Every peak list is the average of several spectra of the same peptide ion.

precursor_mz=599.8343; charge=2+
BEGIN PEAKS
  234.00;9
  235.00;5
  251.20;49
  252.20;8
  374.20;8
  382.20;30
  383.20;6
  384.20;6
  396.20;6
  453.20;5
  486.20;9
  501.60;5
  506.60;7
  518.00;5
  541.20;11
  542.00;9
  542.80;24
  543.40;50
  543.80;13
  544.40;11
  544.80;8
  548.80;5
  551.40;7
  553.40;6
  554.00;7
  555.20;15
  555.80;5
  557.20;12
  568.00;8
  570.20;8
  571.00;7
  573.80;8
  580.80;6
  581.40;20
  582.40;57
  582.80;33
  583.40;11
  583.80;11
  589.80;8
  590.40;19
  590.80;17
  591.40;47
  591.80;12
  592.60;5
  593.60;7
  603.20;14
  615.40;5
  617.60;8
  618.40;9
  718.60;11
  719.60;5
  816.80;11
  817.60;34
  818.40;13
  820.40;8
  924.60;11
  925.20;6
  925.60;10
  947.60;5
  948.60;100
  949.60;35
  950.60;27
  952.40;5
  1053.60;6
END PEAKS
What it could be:
#1 LHMVTNEVKK (99%)
Elemental formula: C52H91N15O15S
Monoisotopic mass: 1197.6540 Da
Backbone bonds with an ion: 6 of 9
Fragment ions:
mz,ion
948.60,y_8
582.40,b_5
543.40,y_9++
251.20,b_2
949.60,y_8 iso1
817.60,y_7
382.20,b_3
590.80,precursor-H2O++
818.40,y_7 iso1
924.60,b_8
718.60,y_6
383.20,b_3 iso1
719.60,y_6 iso1

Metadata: Source organism: Danio rerio. The technique used to fragment the peptides was CID. Fragment m/z values are accurate only to about 0.5.